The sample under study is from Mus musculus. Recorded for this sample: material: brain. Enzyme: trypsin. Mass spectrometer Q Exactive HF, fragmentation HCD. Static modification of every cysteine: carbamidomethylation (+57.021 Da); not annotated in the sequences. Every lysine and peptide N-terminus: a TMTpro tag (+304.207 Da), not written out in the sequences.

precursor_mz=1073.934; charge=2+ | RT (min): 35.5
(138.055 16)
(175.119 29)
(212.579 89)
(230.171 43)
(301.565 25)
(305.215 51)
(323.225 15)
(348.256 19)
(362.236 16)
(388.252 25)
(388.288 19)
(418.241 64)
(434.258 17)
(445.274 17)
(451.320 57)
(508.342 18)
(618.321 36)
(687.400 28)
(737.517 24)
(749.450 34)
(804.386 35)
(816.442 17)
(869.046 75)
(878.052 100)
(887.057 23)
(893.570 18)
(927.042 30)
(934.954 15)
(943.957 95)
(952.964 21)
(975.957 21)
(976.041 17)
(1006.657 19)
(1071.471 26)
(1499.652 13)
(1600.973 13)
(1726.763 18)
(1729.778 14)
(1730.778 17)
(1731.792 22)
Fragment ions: 175.119 (y1) | 418.241 (y4) | 618.321 (y6) | 804.386 (y8) | 445.274 (b2-CH4SO) | 687.400 (b4-CH4SO) | 816.442 (b5-CH4SO) | 305.215 (whole tag)
Proposed peptide: M[Oxidation]GLEES[Phospho]S[Phospho]EGEAEGSVR - probable, 90%
Mods: oxidation on M1, phosphorylation on S6 and phosphorylation on S7
Theoretical neutral mass: 2145.8499 Da
Share of listed intensity explained: 22%
Bonds covered: 4 of 15
Protein: HIRA-interacting protein 3 (Hirip3, Q8BLH7)
Species: Mus musculus
Precursor neutral mass: 2145.853 Da